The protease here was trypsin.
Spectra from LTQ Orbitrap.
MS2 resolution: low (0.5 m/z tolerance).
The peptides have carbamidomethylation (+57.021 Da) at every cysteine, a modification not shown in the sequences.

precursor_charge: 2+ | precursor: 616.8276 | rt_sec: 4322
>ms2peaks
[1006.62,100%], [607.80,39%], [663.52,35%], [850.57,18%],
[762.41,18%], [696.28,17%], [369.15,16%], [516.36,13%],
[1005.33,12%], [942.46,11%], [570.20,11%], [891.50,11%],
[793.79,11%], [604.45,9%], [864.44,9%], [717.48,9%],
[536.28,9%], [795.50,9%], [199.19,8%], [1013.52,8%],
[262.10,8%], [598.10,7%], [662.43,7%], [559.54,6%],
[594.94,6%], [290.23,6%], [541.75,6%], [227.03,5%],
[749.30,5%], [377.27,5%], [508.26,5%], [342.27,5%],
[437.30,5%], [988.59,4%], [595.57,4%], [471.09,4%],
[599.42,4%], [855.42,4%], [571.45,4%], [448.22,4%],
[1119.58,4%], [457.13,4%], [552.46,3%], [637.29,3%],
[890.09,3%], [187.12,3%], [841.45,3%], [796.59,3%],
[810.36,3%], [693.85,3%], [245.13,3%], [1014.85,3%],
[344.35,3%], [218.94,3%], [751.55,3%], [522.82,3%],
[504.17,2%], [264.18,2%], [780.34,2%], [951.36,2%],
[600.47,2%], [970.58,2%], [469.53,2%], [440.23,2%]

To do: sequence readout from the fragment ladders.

The neutral mass calculated from the precursor m/z 616.8276 and charge 2+ is 1231.641 Da.

y-ion ladder, read starting at the C-terminus, from H2O plus a proton (19.018):
y 369.15: +350.13 = unidentified residues
y 516.36: +147.21 = F
y 663.52: +147.16 = F
y 762.41: +98.89 = V
y 891.50: +129.09 = E
y 1006.62: +115.12 = D
y 1119.58: +112.96 = L/I
Gap from the last y ion to MH+: 113.07 = L/I

b ladder from the N-terminus, baseline proton = 1.007:
b 342.27: +341.26 = unidentified residues
b 570.20: +227.93 = maybe D + L/I, or E + V, or M + P, or N + N; order not shown
b 717.48: +147.28 = F
b 864.44: +146.96 = F
Step from the last b ion to MH+ less water: 350.20 = unidentified residues

That gives LLDEVFF[gap 350.13]; these steps do not settle the rest. L stands for leucine or isoleucine, which have the same mass.

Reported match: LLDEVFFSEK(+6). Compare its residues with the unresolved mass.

Gap 350.13 -> SEK(+6) (350.190)
The peptide's calculated mass is 1231.643 Da.

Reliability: 0.99
Ion assignments:
199.19: a2
264.18: y2-H2O
342.27: b3
369.15: y3
516.36: y4
552.46: b5-H2O
570.20: b5
607.80: parent-H2O^2
663.52: y5
717.48: b6
762.41: y6
864.44: b7
891.50: y7
988.59: y8-H2O
1006.62: y8
1119.58: y9